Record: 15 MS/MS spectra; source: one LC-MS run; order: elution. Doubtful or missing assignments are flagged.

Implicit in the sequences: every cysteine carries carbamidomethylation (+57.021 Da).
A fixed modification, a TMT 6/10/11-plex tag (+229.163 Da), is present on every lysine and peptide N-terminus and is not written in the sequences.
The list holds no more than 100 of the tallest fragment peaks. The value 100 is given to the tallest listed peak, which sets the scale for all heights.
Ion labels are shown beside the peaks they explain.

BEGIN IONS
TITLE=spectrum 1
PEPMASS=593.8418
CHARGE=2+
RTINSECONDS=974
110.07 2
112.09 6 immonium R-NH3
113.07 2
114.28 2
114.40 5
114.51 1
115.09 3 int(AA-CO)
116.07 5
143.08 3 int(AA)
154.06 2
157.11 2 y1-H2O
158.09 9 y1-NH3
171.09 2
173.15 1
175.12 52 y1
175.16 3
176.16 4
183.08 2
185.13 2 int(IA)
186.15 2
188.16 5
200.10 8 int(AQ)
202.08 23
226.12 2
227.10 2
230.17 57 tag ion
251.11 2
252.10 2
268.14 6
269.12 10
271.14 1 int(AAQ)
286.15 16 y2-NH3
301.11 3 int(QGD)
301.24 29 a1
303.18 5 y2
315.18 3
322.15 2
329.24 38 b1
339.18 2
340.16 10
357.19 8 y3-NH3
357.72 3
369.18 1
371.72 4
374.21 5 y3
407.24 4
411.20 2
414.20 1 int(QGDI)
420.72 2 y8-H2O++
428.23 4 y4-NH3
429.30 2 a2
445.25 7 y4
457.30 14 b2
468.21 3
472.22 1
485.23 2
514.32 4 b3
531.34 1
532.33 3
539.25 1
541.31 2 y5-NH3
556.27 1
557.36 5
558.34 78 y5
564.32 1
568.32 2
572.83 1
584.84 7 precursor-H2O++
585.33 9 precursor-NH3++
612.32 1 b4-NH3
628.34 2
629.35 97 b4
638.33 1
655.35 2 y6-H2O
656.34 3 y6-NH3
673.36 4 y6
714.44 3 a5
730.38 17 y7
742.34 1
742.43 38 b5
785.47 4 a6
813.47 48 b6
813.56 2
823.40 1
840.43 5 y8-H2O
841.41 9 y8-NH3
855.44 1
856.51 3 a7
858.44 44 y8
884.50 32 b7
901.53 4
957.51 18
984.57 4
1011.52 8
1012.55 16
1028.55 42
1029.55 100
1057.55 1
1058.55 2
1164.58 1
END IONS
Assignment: VQGDIAAQR [high, 99%]
Error: +1.8 ppm; Backbone bonds with an ion: 8 of 8; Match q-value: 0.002; Stretches of unproven order: none

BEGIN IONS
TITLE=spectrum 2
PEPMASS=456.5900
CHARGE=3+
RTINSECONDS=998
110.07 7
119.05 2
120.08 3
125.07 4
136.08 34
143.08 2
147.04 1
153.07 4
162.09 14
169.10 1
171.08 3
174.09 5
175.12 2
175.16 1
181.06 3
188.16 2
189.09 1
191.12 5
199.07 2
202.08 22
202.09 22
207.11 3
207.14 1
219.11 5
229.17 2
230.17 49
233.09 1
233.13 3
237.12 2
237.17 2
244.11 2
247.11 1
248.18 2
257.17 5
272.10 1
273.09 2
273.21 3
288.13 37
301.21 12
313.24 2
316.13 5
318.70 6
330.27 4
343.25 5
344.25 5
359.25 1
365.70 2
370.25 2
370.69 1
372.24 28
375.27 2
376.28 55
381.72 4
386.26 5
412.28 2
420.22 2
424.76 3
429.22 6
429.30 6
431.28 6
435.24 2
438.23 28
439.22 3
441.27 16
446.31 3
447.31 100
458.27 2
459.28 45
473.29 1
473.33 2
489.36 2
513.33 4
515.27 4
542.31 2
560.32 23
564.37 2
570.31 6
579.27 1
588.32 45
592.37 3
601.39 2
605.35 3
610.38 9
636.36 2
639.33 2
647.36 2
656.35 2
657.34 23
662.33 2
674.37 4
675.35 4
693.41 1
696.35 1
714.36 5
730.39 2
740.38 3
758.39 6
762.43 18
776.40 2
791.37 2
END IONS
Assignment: not identified

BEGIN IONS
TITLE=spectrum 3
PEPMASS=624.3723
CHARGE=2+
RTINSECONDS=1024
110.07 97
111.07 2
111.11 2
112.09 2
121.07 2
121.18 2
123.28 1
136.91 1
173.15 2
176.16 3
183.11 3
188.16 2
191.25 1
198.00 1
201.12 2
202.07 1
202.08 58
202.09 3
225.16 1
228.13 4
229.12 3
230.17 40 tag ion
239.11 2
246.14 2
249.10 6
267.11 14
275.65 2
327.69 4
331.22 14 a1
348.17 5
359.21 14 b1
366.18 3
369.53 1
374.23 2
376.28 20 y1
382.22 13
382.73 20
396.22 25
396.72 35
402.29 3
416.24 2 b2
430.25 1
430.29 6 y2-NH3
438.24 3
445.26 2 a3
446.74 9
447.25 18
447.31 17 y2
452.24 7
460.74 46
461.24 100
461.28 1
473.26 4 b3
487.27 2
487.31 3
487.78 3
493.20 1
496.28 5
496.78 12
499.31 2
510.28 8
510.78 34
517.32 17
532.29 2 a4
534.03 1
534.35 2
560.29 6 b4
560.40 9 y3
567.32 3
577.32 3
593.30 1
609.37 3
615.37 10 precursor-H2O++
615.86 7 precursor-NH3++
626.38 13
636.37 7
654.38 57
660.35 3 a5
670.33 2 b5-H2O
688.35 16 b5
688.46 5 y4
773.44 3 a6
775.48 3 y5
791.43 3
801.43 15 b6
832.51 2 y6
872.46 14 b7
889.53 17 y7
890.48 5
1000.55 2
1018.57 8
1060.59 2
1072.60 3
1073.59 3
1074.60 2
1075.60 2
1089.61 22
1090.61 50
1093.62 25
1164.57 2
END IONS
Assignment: EGGSQLAK [fairly high, 95%]
Error: +1.1 ppm; Backbone bonds with an ion: 7 of 7; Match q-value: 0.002; Stretches of unproven order: none

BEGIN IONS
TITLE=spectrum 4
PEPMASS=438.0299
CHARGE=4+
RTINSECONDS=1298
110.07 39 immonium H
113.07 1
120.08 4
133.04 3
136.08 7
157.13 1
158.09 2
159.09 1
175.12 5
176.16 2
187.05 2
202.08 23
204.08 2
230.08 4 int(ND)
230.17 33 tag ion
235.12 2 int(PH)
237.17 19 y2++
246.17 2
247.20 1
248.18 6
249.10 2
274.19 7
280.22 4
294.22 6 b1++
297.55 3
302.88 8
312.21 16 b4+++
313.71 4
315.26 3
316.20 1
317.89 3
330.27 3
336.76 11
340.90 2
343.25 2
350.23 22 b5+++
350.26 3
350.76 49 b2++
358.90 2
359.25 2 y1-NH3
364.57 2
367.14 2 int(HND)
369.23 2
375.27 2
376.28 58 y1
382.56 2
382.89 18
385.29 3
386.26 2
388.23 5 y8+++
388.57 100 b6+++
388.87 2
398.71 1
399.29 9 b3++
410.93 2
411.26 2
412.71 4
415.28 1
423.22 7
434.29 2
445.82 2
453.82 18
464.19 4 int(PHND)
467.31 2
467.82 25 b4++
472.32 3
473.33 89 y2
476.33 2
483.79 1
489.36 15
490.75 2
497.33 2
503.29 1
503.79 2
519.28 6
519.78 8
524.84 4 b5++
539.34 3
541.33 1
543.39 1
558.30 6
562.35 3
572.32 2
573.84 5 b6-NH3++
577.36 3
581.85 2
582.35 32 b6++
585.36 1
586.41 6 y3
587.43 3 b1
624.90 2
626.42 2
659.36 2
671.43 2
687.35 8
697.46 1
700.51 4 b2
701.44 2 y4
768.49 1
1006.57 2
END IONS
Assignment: KIPHNDLPK [fairly high, 95%]
Error: -0.7 ppm; Backbone bonds with an ion: 8 of 8; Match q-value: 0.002; Stretches of unproven order: none

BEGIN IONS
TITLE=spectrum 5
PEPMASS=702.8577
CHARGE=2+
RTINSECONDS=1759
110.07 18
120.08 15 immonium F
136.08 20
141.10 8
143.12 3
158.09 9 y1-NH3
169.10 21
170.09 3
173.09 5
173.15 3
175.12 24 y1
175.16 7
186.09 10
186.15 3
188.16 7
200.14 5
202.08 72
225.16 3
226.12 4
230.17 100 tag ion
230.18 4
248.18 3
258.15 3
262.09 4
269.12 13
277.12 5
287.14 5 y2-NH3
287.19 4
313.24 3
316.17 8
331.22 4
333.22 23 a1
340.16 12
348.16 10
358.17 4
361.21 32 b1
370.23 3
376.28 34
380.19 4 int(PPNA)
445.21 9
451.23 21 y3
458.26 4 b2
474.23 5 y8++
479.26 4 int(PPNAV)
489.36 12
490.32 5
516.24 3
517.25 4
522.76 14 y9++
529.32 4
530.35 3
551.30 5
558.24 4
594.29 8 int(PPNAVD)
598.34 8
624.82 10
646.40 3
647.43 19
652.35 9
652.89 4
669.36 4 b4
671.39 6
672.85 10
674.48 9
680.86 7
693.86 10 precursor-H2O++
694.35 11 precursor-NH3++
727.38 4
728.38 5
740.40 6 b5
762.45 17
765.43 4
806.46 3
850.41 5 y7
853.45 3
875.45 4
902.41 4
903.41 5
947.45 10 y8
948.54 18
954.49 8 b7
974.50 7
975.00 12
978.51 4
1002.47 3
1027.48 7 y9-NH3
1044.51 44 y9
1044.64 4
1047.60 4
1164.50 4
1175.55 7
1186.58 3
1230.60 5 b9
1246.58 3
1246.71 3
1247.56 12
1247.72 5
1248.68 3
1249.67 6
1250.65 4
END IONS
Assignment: MPPNAVDFER [medium, 65%] / another sequence or form [very low, 35%]

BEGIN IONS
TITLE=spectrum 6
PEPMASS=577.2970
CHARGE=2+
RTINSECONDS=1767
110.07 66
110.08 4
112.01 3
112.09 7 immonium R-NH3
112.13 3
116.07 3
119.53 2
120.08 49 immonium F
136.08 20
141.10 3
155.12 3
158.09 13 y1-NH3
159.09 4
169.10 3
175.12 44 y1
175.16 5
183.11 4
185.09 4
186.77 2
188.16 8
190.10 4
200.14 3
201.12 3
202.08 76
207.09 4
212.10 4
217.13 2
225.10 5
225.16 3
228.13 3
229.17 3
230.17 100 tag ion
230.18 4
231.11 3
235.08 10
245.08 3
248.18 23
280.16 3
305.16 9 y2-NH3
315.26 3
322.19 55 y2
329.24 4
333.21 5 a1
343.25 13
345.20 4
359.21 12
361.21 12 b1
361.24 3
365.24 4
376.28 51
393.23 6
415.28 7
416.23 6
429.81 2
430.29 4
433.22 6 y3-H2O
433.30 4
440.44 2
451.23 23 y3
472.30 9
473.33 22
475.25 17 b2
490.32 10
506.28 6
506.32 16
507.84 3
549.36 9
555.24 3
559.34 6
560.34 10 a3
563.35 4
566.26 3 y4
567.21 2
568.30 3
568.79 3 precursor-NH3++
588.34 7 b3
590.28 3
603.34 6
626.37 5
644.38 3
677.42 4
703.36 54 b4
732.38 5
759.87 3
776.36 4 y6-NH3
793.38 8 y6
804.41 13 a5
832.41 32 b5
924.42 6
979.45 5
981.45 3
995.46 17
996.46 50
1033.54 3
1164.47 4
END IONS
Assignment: MNIDEFR [fairly high, 85%] / another sequence or form [very low, 15%]
Error: -0.5 ppm; Backbone bonds with an ion: 6 of 6; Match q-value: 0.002; Stretches of unproven order: none

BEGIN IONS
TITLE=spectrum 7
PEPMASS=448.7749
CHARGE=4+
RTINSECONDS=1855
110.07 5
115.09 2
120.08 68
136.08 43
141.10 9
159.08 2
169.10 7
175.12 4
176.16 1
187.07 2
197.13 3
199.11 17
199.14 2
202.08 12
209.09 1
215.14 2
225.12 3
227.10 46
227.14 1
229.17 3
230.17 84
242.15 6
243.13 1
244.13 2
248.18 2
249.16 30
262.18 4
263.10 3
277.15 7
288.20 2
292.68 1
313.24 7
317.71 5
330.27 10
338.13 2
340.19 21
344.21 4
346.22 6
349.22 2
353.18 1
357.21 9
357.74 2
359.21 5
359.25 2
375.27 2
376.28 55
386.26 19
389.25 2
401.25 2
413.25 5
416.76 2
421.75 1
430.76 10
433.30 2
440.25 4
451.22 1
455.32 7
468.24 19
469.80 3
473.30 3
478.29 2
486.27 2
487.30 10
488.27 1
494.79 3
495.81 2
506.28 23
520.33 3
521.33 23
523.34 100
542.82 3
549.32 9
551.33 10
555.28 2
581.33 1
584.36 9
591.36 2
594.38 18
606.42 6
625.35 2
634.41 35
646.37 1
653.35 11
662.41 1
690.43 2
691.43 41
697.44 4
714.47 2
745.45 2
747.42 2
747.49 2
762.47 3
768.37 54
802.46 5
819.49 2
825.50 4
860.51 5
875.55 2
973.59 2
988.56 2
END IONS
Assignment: none found

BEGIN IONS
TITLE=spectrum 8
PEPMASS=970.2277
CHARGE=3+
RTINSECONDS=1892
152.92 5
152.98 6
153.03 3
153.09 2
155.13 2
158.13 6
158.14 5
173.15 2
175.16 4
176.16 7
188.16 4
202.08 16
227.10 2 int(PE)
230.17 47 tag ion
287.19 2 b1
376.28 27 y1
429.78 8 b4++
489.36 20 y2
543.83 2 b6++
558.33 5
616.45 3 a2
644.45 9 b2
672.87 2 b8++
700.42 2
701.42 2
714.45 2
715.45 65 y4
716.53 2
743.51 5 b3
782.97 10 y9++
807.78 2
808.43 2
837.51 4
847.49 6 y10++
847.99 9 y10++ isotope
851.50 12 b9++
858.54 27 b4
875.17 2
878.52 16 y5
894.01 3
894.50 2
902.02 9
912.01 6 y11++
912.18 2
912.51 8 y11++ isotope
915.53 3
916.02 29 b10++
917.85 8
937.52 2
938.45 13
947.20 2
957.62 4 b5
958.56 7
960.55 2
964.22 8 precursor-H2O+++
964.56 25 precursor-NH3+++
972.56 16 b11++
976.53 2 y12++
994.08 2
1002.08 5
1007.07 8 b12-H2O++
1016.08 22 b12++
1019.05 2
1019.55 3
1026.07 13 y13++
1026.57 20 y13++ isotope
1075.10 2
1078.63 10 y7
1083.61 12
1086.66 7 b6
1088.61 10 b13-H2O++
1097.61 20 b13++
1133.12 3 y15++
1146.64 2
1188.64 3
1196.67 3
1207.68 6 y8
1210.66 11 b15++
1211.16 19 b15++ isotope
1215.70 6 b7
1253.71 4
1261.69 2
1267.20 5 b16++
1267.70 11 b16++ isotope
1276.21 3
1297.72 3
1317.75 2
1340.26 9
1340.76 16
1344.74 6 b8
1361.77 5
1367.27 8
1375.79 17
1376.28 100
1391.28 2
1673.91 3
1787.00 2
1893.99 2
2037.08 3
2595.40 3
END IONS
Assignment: GKVDVEEEKEISYPEIK [high, 99%]
Error: -0.1 ppm; Backbone bonds with an ion: 15 of 16; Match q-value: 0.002; Stretches of unproven order: P14-E15

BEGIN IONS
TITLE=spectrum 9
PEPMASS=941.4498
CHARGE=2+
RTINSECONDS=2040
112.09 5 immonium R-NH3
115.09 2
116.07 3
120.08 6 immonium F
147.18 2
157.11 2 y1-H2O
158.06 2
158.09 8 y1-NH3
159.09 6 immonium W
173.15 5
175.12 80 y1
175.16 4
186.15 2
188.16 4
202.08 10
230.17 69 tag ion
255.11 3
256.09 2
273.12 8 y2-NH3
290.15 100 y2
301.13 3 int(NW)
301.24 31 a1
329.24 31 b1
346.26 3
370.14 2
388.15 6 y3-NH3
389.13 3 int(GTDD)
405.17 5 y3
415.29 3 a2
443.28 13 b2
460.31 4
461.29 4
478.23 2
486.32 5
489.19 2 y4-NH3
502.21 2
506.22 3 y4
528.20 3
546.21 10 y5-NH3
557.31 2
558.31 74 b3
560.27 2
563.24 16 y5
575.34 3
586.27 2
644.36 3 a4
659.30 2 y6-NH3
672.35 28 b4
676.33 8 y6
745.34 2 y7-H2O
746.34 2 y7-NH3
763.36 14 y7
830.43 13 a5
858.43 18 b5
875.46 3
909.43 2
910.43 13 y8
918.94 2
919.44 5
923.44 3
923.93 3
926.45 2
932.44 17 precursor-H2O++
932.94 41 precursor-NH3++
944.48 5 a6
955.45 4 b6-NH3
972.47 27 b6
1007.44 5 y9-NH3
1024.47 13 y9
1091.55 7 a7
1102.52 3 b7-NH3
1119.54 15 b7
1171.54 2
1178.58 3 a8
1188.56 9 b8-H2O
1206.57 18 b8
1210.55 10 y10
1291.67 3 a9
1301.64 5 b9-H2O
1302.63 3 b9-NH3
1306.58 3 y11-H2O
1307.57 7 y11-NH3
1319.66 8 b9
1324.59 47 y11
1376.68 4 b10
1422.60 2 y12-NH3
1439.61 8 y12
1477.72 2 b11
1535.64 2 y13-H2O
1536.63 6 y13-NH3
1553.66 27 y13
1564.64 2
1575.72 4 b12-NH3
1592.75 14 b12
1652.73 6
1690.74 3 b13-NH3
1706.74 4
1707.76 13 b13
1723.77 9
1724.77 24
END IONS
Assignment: VNDNWNFSIGTDDR [high, 99%]
Error: -0.3 ppm; Backbone bonds with an ion: 13 of 13; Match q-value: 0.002; Stretches of unproven order: none

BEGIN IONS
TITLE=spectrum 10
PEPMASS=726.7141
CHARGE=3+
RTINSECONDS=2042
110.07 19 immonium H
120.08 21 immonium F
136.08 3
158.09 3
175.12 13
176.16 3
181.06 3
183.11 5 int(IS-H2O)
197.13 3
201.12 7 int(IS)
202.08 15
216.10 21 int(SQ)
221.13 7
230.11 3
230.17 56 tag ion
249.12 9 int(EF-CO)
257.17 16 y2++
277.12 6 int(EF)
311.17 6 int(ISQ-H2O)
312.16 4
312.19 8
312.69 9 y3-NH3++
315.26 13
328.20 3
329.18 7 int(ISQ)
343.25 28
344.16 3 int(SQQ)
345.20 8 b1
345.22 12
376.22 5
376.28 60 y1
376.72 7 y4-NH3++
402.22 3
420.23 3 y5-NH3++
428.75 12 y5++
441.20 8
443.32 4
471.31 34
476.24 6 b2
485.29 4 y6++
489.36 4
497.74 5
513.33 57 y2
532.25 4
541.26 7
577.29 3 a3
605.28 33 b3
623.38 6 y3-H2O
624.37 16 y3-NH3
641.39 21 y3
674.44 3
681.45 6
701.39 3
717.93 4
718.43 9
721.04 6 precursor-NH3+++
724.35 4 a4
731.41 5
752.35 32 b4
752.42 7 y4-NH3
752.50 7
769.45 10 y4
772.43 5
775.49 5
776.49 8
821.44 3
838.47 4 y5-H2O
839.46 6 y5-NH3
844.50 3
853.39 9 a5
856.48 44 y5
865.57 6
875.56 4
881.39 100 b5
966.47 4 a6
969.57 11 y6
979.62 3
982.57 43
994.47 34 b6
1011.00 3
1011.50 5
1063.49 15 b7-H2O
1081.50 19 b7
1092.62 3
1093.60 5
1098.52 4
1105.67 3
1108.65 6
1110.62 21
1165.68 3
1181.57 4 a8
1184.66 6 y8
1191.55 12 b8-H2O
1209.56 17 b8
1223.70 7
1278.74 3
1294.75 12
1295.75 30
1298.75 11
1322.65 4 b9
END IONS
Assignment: DMEFEISQISQQHK [high, 99%]
Error: +0.6 ppm; Backbone bonds with an ion: 13 of 13; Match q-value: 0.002; Stretches of unproven order: none

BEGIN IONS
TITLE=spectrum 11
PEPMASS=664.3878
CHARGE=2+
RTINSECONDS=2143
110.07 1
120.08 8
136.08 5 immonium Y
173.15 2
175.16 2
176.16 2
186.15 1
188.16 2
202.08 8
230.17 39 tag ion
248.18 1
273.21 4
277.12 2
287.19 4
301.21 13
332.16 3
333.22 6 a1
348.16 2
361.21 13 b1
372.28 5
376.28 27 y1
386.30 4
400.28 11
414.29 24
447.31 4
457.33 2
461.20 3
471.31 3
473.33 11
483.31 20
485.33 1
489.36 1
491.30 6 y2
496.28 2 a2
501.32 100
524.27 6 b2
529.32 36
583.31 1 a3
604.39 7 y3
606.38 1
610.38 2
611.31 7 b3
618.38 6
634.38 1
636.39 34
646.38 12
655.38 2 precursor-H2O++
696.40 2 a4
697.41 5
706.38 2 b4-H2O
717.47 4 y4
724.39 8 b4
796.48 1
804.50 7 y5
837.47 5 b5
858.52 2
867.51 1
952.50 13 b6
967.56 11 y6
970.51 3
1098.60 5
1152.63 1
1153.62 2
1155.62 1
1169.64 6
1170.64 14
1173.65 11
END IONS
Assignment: MYSLLDK [fairly high, 90%]
Error: -0.9 ppm; Backbone bonds with an ion: 6 of 6; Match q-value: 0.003; Stretches of unproven order: none

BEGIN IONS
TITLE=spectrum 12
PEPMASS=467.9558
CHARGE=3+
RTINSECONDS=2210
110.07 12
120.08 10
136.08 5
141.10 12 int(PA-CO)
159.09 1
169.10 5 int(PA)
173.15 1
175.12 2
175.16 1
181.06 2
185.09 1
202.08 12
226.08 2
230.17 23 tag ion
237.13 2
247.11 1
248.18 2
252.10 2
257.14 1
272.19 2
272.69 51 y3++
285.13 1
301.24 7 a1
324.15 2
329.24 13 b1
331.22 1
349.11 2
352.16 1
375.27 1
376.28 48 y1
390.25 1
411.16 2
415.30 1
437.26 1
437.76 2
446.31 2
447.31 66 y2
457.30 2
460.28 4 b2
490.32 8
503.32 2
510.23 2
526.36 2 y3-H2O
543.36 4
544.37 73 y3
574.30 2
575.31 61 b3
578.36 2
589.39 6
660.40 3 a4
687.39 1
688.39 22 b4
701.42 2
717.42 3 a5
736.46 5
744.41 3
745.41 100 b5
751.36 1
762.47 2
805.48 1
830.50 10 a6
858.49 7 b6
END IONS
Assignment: VMDLGLPAK [fairly high, 90%] / VMDIGLPAK [very low, 10%]
The I/L forms fit the peaks equally well.
Error: -0.8 ppm; Backbone bonds with an ion: 8 of 8; Stretches of unproven order: none

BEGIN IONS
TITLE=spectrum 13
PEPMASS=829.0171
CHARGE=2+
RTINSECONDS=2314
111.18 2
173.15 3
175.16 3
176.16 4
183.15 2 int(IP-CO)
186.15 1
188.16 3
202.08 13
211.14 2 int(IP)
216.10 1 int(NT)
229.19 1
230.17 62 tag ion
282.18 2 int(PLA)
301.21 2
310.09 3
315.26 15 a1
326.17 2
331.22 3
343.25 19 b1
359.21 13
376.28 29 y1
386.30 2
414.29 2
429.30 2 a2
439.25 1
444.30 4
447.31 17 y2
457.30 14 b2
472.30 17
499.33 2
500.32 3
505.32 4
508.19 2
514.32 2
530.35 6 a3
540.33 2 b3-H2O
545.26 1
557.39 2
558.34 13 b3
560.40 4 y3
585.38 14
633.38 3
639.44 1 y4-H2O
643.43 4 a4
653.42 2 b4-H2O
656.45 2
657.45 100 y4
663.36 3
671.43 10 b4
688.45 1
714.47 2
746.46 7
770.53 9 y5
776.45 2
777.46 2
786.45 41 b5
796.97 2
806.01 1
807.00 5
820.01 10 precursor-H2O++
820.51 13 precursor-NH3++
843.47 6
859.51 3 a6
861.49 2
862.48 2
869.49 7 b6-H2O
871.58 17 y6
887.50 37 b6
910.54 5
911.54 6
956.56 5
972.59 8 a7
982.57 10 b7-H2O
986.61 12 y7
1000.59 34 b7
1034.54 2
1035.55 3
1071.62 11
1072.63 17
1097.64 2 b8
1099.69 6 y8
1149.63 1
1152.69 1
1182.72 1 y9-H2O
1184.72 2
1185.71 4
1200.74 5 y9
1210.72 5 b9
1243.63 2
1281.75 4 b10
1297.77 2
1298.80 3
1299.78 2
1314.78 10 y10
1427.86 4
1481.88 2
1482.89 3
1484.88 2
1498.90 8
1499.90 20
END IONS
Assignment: INTLDTIPLAK [high, 99%]
Error: -1.9 ppm; Backbone bonds with an ion: 10 of 10; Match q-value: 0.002; Stretches of unproven order: none

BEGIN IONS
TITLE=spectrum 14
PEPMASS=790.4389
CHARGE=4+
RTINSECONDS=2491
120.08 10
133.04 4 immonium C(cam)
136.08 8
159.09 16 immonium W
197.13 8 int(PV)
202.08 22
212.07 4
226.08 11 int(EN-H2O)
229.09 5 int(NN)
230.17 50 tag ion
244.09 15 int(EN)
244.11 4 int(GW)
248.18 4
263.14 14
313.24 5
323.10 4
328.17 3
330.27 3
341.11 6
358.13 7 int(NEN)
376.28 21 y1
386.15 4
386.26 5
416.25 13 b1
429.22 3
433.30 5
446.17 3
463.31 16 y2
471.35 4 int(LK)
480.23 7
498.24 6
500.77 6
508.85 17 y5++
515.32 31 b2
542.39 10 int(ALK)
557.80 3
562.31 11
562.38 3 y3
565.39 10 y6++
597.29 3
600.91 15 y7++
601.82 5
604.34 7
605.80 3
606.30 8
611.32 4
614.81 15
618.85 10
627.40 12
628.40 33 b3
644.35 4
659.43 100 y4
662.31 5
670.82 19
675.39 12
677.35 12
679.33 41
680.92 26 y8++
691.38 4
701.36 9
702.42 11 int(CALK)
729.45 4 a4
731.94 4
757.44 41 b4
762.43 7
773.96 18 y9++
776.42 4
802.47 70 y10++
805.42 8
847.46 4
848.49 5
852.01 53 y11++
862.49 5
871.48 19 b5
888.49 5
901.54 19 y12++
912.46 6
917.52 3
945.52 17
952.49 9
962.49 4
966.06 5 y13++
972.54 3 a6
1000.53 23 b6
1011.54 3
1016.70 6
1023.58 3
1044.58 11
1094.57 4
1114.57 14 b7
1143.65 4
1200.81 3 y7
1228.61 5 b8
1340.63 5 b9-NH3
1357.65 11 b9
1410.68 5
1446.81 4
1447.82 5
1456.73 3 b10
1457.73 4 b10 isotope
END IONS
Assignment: WVLENENNEVVGWCALKPVSK [high, 99%]
Error: +2.0 ppm; Backbone bonds with an ion: 20 of 20; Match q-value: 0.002; Stretches of unproven order: none

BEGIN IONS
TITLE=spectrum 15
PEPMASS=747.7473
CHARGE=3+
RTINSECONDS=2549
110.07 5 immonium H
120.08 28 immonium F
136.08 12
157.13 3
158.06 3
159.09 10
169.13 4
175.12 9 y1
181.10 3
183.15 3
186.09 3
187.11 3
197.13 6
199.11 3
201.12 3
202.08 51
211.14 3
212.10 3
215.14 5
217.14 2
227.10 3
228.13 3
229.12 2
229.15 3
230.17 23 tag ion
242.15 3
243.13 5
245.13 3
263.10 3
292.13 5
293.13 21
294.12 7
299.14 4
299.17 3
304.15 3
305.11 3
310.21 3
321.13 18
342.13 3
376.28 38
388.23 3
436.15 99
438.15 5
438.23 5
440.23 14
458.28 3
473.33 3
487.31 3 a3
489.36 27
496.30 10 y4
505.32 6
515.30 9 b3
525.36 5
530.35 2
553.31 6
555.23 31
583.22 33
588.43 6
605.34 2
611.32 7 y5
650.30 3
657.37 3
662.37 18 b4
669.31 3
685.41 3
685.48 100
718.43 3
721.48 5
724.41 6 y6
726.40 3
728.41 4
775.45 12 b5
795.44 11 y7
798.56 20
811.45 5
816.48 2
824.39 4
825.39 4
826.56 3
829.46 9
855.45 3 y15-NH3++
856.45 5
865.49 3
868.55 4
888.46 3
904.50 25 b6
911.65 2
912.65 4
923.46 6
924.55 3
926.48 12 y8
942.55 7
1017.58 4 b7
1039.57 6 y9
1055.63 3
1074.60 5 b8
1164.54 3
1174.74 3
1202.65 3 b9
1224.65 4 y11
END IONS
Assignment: VADFLELGQLMAIDALHR [high, 99%]
Error: +0.5 ppm; Backbone bonds with an ion: 13 of 17; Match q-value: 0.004; Stretches of unproven order: V1-D3, A15-H17

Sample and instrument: Sample organism: Chryseobacterium sp. P567. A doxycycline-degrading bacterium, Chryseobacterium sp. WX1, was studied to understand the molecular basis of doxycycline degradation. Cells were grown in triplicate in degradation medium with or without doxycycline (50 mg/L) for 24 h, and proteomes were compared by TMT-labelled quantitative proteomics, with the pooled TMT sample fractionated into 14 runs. Cleavage enzyme: trypsin. Spectra were recorded on Orbitrap Exploris 480 using HCD fragmentation.